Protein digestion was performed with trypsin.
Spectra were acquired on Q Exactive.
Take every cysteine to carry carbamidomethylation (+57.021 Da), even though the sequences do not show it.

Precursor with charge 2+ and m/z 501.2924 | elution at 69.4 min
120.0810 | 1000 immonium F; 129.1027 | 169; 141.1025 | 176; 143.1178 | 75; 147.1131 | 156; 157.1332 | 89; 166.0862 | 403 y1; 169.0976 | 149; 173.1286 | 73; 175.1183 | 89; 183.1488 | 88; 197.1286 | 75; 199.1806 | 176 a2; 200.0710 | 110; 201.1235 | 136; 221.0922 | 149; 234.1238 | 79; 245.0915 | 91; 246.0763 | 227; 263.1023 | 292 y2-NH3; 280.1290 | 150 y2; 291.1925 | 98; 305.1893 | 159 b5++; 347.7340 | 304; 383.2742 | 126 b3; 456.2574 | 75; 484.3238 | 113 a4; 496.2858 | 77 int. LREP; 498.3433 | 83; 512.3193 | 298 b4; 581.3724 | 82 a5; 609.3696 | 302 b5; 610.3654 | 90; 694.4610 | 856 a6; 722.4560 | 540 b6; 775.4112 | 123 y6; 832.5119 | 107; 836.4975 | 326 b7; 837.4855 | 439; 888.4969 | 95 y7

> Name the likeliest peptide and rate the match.
LLREPINF
Reliability: 99%

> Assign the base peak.
That's immonium F at m/z 120.0810, in other words the immonium ion of phenylalanine.